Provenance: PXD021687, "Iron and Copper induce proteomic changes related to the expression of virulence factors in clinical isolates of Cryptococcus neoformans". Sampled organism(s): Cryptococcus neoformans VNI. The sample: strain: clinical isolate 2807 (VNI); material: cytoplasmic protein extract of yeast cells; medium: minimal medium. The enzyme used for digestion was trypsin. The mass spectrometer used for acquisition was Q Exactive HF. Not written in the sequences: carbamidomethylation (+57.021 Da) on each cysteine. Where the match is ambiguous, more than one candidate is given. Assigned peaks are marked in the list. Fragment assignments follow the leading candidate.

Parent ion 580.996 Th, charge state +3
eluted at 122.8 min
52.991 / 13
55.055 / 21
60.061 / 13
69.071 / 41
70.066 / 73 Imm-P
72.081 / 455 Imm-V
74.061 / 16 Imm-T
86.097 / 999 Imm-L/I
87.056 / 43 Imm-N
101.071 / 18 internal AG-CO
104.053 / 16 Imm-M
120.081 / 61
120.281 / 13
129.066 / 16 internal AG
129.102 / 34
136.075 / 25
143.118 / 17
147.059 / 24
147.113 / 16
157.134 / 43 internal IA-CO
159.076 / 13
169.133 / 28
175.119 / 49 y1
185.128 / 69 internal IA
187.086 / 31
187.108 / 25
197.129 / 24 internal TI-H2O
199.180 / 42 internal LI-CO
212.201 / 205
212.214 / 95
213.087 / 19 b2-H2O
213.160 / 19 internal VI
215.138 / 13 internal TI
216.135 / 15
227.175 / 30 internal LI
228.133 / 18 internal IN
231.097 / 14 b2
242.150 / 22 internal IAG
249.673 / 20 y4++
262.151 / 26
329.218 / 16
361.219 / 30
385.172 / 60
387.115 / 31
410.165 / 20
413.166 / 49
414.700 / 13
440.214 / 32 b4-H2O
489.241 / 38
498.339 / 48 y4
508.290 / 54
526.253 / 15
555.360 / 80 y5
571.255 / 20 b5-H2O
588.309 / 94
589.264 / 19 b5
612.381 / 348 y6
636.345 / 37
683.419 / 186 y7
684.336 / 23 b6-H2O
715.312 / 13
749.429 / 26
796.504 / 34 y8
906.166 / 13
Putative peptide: ETINMLSGVIAGGPLIR
Match probability: 99%
Close rivals: none
Formula: C76H133N21O23S
Monoisotopic mass: 1739.9604 Da
Explained intensity: 70%
Backbone bonds with an ion: 8 of 16
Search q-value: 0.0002
From protein: Esterase/lipase (CNAG_00648, J9VEL1)
Organism: Cryptococcus neoformans
Measured neutral mass: 1739.966 Da
Order taken from the database: E1-T2, I3-M5, L6-V9, P14-I16